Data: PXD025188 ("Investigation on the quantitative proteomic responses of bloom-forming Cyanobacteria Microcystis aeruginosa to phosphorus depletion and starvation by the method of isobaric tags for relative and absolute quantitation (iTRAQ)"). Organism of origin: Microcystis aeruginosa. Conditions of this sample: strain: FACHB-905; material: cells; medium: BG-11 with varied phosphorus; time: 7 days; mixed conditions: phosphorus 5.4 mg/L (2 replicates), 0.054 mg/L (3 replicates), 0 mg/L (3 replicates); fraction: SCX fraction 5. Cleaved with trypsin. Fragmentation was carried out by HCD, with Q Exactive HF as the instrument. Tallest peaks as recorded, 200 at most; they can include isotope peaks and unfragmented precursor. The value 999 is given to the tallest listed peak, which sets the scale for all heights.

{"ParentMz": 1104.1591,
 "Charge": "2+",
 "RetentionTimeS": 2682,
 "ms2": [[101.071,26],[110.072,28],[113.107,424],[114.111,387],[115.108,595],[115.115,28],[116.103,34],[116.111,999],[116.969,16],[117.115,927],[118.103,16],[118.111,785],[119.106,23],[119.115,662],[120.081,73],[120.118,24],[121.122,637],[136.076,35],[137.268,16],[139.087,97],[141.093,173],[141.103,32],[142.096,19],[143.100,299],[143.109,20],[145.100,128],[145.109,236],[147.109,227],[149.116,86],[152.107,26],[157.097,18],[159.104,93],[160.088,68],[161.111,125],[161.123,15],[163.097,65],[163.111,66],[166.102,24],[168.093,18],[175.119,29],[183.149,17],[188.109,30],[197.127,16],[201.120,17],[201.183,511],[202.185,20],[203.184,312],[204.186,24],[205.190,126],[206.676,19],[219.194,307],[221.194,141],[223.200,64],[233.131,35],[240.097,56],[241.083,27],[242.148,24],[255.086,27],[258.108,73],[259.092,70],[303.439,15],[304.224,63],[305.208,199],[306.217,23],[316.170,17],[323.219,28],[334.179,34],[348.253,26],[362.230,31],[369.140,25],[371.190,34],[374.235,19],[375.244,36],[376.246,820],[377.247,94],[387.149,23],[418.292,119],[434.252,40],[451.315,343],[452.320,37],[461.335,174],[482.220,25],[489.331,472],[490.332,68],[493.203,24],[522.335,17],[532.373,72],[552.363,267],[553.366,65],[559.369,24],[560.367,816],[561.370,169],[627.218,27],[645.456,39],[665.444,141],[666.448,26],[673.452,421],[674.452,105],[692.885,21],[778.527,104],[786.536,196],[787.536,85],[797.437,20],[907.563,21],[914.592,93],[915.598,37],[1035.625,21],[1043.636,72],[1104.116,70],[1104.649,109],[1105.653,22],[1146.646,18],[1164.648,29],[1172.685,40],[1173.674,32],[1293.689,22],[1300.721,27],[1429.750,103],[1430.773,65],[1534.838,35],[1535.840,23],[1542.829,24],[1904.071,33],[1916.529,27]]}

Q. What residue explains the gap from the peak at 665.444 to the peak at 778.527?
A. The residue mass of leucine or isoleucine (L/I) is 113.084, which matches the gap of 113.083.

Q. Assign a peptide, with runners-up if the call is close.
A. [iTRAQ8plex]-ALAILQEEQEIITK[iTRAQ8plex] (prob. 99%)

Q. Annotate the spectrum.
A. 101.071 Q immonium, 113.107 reporter ion, 114.111 reporter ion, 115.108 reporter ion, 115.115 reporter ion, 116.103 reporter ion, 116.111 reporter ion, 117.115 reporter ion, 118.103 reporter ion, 118.111 reporter ion, 119.106 reporter ion, 119.115 reporter ion, 120.118 reporter ion, 121.122 reporter ion, 240.097 int. QE-H2O, 241.083 int. EE-H2O, 242.148 int. LQ, 258.108 int. QE, 259.092 int. EE, 305.208 whole tag, 348.253 a1, 369.140 int. QEE-H2O, 371.190 int. LQE, 376.246 b1, 377.247 b1 M+1, 387.149 int. QEE, 451.315 y1, 452.320 y1 M+1, 461.335 a2, 489.331 b2, 490.332 b2 M+1, 532.373 a3, 552.363 y2, 553.366 y2 M+1, 560.367 b3, 561.370 b3 M+1, 645.456 a4, 665.444 y3, 666.448 y3 M+1, 673.452 b4, 674.452 b4 M+1, 778.527 y4, 786.536 b5, 787.536 b5 M+1, 907.563 y5, 914.592 b6, 915.598 b6 M+1, 1035.625 y6, 1043.636 b7, 1146.646 y7-H2O, 1172.685 b8, 1300.721 b9, 1429.750 b10, 1534.838 y10, 1535.840 y10 M+1

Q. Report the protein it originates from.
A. ATP synthase F0 subunit B (MAE_06805, B3DF87), residues 78 to 91.

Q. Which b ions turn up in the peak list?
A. b1, b2, b3, b4, b5, b6, b7, b8, b9 and b10.

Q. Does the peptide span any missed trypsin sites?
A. Missed cleavages: none.